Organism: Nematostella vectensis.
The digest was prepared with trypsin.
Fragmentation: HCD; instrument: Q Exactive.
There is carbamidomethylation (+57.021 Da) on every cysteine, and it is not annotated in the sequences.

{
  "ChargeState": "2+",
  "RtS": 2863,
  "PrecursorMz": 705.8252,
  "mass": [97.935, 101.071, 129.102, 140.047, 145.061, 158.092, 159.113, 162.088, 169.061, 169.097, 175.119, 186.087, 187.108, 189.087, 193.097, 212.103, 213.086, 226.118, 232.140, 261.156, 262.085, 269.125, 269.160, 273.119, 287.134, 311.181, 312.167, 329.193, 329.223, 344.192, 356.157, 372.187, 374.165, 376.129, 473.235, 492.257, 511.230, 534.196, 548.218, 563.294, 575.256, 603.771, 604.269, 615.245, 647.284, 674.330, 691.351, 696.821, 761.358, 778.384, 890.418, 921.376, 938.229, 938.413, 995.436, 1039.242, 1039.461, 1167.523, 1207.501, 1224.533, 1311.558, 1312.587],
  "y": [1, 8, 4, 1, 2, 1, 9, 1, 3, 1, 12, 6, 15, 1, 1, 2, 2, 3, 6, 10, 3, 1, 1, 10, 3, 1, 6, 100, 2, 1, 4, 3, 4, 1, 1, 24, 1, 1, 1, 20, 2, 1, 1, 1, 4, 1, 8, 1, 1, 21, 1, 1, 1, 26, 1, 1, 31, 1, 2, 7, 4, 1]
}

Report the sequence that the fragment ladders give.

Since the precursor at m/z 705.8252 has charge 2+, its neutral mass is 1409.636 Da.

y ions, from the C-terminus, starting at water plus a proton (19.018):
y1 175.119: +156.101 = R
y2 232.140: +57.021 = G
y3 329.193: +97.053 = P
y4 492.257: +163.064 = Y
y5 563.294: +71.037 = A
y6 691.351: +128.057 = Q
y7 778.384: +87.033 = S
y8 938.413: +160.029 = C(+57.02)
y9 1039.461: +101.048 = T
y10 1167.523: +128.062 = Q
y11 1224.533: +57.010 = G
Gap from the last y ion to MH+: 186.11 = a gap (could be S + V, in either order)

b fragments, read from the N-terminus, starting with one proton (1.007):
b2 187.108: +186.101 = a gap (could be S + V, in either order)
b4 372.187: +185.079 = a gap (could be A + N, or G + Q, in either order)
b5 473.235: +101.048 = T

So far the sequence reads <gap 186.101>GQTCSQAYPGR, with masses in place of the unread parts.

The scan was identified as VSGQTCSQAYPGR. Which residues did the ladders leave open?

186.101 = VS (calculated 186.100)
The whole peptide comes to 1409.636 Da, against 1409.636 measured.

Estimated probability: 99%
Fragment matches: 175.12 y1; 232.14 y2; 329.19 y3; 492.26 y4; 563.29 y5; 691.35 y6; 778.38 y7; 938.41 y8; 1039.46 y9; 1167.52 y10; 1224.53 y11; 187.11 b2; 372.19 b4; 473.24 b5; 158.09 y1-NH3; 311.18 y3-H2O; 312.17 y3-NH3; 674.33 y6-NH3; 761.36 y7-NH3; 511.23 y9-H2O²⁺; 575.26 y10-H2O²⁺; 603.77 y11-H2O²⁺; 647.28 y12-H2O²⁺; 169.10 b2-H2O; 226.12 b3-H2O; 159.11 a2; 344.19 a4; 696.82 p-H2O²⁺; 145.06 int. SG; 186.09 int. GQ; 262.09 int. TC; 269.13 int. GQT-H2O; 273.12 int. SGQ; 287.13 int. GQT; 374.17 int. SGQT; 376.13 int. CSQ; 101.07 immonium Q; 604.27 y11-H2O²⁺ 13C